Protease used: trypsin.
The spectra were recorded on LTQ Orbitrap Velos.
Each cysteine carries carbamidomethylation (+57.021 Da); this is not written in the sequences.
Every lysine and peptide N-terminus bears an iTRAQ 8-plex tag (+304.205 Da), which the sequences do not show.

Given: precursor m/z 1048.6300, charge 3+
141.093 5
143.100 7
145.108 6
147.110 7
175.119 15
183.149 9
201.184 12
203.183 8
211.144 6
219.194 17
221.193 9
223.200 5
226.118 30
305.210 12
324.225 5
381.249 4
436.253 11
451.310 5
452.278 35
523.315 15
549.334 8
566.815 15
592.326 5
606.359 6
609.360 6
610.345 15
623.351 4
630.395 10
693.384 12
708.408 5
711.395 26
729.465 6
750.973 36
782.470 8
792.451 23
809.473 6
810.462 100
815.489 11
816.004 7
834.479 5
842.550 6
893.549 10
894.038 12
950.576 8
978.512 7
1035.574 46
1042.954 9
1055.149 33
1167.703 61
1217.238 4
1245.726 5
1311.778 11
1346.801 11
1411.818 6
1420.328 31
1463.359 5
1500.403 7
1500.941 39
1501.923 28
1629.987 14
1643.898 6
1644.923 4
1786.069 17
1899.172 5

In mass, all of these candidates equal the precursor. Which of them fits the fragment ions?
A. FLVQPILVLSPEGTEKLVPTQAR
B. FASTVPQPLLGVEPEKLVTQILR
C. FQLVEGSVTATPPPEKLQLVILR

The answer is B. How many b and y ions does each candidate match? 3 for A, 22 for B and 3 for C.

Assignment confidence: near certain, 99%
Assignments: 175.119 [y1], 183.149 [internal-PL-CO], 211.144 [internal-PL], 226.118 [internal-PQ], 305.210 [cleaved tag], 324.225 [internal-PLL], 381.249 [internal-PLLG], 436.253 [internal-PQPL], 452.278 [b1], 523.315 [b2], 606.359 [internal-PQPLLG], 609.360 [internal-PLLGVE], 610.345 [b3], 630.395 [y5], 693.384 [b4-H2O], 711.395 [b4], 729.465 [y6], 750.973 [y10++], 782.470 [a5], 792.451 [b5-H2O], 810.462 [b5], 815.489 [y11++], 842.550 [y7], 893.549 [y13++], 1035.574 [b7], 1042.954 [p-NH3+++], 1055.149 [y16++], 1167.703 [y18++], 1217.238 [y19++], 1245.726 [b9], 1346.801 [y22++], 1420.328 [b21-NH3++], 1500.941 [y10], 1629.987 [y11], 1786.069 [y13], 1899.172 [y14]